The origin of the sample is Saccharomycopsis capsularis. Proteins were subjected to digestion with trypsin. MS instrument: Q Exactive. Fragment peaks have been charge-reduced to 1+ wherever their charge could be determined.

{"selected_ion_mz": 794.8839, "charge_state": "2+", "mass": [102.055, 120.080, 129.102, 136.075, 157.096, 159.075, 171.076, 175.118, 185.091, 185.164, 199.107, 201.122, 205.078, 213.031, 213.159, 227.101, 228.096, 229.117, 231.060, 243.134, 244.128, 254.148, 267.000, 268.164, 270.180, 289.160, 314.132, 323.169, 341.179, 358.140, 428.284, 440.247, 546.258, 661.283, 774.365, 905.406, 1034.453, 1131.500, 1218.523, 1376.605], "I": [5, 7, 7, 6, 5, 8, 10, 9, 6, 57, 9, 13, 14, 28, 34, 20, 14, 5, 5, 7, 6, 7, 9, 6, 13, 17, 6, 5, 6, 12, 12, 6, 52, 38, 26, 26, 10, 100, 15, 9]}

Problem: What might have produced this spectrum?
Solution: VLGTSPEMIDGAENR
How sure: confident, 99%
Other possibilities: none

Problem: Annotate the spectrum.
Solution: [(102.055, "imm(E)"), (157.096, "internal-SP-CO"), (159.075, "internal-GT"), (175.118, "y1"), (185.091, "internal-SP"), (185.164, "a2"), (199.107, "internal-PE-CO"), (201.122, "internal-ID-CO"), (213.159, "b2"), (227.101, "internal-PE"), (229.117, "internal-ID"), (270.180, "b3"), (289.160, "y2"), (314.132, "internal-SPE"), (358.140, "internal-PEM"), (440.247, "b5-H2O"), (546.258, "y5"), (661.283, "y6"), (774.365, "y7"), (905.406, "y8"), (1034.453, "y9"), (1131.500, "y10"), (1218.523, "y11"), (1376.605, "y13")]